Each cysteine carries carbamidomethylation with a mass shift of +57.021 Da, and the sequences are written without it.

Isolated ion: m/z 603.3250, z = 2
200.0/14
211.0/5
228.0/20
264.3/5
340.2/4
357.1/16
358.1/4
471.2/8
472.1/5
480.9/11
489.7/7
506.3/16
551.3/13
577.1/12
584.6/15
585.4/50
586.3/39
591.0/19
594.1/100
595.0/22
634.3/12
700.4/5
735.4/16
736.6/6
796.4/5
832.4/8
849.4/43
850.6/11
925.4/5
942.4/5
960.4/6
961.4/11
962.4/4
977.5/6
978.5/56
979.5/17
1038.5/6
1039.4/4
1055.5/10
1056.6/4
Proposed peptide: NLENTQNQIK[Label:2H(4)]
Confidence: very high
PTMs: a SILAC label on K10
Monoisotopic mass: 1204.6350 Da
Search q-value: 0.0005
Protein match: Uveal autoantigen with coiled-coil domains and ankyrin repeats (UACA, Q9BZF9)
Position in protein: 910-919
Species: Homo sapiens
Observed mass: 1204.635 Da
Marked peaks:
  200.0 a2
  211.0 b2-NH3
  228.0 b2
  264.3 y2
  340.2 b3-NH3
  357.1 b3
  358.1 b3 13C
  471.2 b4
  480.9 y8-H2O(2+)
  489.7 y8(2+)
  506.3 y4
  594.1 parent-H2O(2+)
  634.3 y5
  700.4 b6
  735.4 y6
  796.4 b7-H2O
  832.4 y7-NH3
  849.4 y7
  925.4 b8-NH3
  942.4 b8
  960.4 y8-H2O
  961.4 y8-NH3
  962.4 y8-NH3 13C
  978.5 y8
  979.5 y8 13C
  1038.5 b9-NH3
  1039.4 b9-NH3 13C
  1055.5 b9
  1056.6 b9 13C

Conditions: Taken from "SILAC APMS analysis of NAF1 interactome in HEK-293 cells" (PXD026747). Organism: Homo sapiens. Conditions of this sample: strain: Flp-In T-REx 293; material: cells; time: 3 h induction. Cleaved with trypsin. Acquired on LTQ Orbitrap Elite. Fragment masses are of low resolution, good to about 0.5 m/z.